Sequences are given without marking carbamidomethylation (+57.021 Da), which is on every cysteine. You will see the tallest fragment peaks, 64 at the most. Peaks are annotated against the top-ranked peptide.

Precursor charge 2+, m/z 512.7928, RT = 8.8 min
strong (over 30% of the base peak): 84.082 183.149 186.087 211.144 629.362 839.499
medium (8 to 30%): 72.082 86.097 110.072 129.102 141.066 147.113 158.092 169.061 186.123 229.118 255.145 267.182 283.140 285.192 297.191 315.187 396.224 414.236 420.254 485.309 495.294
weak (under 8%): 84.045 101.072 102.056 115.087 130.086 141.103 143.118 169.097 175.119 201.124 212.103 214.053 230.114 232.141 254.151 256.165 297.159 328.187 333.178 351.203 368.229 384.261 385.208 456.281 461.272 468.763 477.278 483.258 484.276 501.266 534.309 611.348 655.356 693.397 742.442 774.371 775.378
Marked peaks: y1 147.11, y3 333.18, y4 461.27, y6 629.36, y6(2+) 315.19, y7 742.44, y8 839.50, y8(2+) 420.25, y9(2+) 477.28, b2 186.09, b3 283.14, b4 396.22, y1-H2O 129.10, y1-NH3 130.09, y6-H2O 611.35, y9-NH3(2+) 468.76, b2-NH3 169.06, a2 158.09, a3 255.15, a4 368.23, int(PA-CO) 141.10, int(PA) 169.10, int(PL-CO) 183.15, int(KG) 186.12, int(PL) 211.14, int(NP) 212.10, int(PAK) 297.19, int(PAKGE) 483.26, Imm-E-H2O 84.05, Imm-K-NH3 84.08, Imm-L/I 86.10, Imm-E 102.06
Candidates:
* ANPLPAKGEK (very strong, 99%)
PTMs: none
Molecular formula: C45H77N13O14
Calculated mass: 1023.5713 Da
Precursor error: -0.2 ppm
Protein match: Adenylyl-sulfate kinase (MXAN_4064, Q1D531)
Organism: Myxococcus xanthus
Measured neutral mass: 1023.571 Da

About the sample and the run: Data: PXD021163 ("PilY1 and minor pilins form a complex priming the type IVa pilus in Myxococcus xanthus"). The specimen is from Myxococcus xanthus DK 1622. Conditions of this sample: strain: DK1622 derivative. Protein cleavage by trypsin. Measured on Q Exactive.